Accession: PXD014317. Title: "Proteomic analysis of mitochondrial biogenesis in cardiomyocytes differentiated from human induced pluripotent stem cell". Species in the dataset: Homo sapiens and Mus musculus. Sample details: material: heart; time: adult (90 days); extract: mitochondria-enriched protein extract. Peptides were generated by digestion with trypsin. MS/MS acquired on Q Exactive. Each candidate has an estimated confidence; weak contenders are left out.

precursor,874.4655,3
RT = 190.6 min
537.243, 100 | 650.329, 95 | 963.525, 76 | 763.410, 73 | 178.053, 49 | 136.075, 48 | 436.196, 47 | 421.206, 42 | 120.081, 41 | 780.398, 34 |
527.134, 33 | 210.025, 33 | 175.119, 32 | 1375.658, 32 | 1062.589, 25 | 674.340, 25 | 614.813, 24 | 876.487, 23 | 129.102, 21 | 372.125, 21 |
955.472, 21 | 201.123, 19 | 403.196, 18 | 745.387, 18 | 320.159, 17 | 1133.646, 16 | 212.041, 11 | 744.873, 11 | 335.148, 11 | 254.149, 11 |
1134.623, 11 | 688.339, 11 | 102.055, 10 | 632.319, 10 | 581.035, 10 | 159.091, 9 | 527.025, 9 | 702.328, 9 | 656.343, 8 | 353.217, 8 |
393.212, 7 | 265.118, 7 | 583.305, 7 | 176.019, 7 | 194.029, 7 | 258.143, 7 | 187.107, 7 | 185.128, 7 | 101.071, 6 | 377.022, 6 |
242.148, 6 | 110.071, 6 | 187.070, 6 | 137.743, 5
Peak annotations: {"175.119": "y1+ +R", "335.148": "y2+ +C[Carbamidomethyl]", "436.196": "y3+ +T", "537.243": "y4+ +T", "650.329": "y5+ +L", "763.410": "y6+ +L", "876.487": "y7+ +L", "963.525": "y8+ +S", "1062.589": "y9+ +V", "320.159": "b3+ +VGY", "421.206": "b4+ +T", "674.340": "b7+ +PGV", "1375.658": "b14+", "632.319": "y5-H2O+", "403.196": "b4-H2O+", "656.343": "b7-H2O+", "129.102": "a2+", "393.212": "a4+", "185.128": "int LA", "187.070": "int DA", "187.107": "int VS", "201.123": "int SL", "254.149": "int PGV", "258.143": "int AVS", "265.118": "int YT", "583.305": "int PGVLTD", "102.055": "imm E", "136.075": "imm Y"}
Best match: VGYTPGVLTDATAELAVSLLLTTC[Carbamidomethyl]R
Match probability: 99%
Competing matches: -
Chemical formula: C115H193N29O38S
Calculated mass: 2620.3782 Da
Mass error: -1.3 ppm
Backbone bonds with an ion: 13 of 24
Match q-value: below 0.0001
From protein: Glyoxylate reductase/hydroxypyruvate reductase (Grhpr, Q91Z53)
Location: 100-124
Protein's organism: Mus musculus